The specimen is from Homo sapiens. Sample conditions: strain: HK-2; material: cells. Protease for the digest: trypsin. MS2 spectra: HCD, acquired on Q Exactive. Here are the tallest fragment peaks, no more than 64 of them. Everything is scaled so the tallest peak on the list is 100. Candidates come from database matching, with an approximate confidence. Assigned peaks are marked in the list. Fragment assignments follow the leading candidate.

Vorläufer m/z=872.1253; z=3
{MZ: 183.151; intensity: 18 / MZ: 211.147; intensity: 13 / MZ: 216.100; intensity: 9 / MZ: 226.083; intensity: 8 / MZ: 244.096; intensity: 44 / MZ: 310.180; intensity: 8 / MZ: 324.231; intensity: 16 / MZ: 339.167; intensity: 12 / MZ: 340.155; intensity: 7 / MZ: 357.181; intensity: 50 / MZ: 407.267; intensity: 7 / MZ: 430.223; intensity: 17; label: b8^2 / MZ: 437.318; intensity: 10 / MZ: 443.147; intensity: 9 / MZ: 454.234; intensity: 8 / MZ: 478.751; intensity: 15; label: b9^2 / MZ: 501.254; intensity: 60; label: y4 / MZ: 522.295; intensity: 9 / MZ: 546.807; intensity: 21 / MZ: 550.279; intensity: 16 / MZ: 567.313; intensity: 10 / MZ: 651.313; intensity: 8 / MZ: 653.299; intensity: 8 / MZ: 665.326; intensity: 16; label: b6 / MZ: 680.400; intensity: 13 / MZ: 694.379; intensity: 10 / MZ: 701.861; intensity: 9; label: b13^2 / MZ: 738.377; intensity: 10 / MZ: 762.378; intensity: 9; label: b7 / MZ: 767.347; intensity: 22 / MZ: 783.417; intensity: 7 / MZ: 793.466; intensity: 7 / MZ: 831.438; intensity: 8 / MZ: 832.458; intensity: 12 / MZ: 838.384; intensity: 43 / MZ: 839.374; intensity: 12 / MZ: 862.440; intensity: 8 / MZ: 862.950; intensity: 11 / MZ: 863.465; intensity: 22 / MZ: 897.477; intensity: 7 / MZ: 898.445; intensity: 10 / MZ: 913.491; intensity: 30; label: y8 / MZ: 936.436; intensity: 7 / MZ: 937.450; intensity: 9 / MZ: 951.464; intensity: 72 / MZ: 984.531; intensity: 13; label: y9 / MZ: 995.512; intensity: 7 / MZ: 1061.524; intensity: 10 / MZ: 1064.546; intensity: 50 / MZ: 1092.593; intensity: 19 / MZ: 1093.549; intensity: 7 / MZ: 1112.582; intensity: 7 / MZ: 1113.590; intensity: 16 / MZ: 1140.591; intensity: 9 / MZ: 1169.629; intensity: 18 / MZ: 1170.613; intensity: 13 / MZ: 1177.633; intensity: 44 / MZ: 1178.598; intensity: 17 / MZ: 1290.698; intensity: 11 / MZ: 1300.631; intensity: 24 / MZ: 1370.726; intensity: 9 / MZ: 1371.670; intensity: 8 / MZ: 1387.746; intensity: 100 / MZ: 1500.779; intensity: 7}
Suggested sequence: LDGHELPPPIAFDVEAPTTLPPC[Carbamidomethyl]K (strong)
Theoretical neutral mass: 2613.3149 Da; Error: +15.0 ppm; Observed mass: 2613.354 Da; Order taken from the database: L1-L6, I10-D13, V14-E15, P17-L20, P21-K24